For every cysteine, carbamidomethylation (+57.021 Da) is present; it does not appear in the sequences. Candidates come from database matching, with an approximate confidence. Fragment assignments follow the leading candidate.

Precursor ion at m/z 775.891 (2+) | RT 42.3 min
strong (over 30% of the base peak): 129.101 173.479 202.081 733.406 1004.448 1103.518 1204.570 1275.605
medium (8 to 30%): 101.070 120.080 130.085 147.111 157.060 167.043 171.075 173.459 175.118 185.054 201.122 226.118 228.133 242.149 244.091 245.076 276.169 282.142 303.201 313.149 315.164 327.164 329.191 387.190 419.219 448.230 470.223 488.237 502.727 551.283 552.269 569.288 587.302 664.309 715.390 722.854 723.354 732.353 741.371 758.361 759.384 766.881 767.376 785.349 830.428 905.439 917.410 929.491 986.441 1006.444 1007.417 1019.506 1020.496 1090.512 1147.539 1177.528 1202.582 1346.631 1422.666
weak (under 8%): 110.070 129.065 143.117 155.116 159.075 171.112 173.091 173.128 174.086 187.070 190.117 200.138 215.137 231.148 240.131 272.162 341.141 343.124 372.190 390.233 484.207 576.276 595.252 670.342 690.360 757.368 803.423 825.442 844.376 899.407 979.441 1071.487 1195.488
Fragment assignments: 175.118 y1 +R; 448.230 y4 +AMA; 664.309 y6 +SE; 905.439 y8 +QI; 1019.506 y9 +N; 1090.512 y10 +A; 1147.539 y11 +G; 1204.570 y12 +G; 1275.605 y13 +A; 1422.666 y14 +F; 276.169 b2 +KF; 1103.518 b11; 552.269 b11²⁺; 759.384 y7-H2O; 329.191 b3-H2O; 757.368 b8-NH3; 766.881 precursor-H2O²⁺; 767.376 precursor-NH3²⁺; 101.070 Q immonium; 120.080 F immonium
Plausible peptides:
1) KFAGGANQISEAMAR - near certain
Calculated mass: 1549.7671 Da
Backbone bonds with an ion: 10 of 14
From protein: Amine oxidase (ROHU_018650, A0A498N7T6)
Protein's organism: Labeo rohita
Observed mass: 1549.767 Da
Residues whose order the peaks leave open: Q8-I9, S10-E11, A12-A14

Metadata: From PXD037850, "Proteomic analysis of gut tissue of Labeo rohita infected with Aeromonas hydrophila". The biological material was derived from Labeo rohita. Sample details: material: intestine tissue; treatment: vehicle (PBS injection); time: 48 hours post infection. The proteins had been digested by trypsin. Which instrument and fragmentation? Orbitrap Fusion and HCD.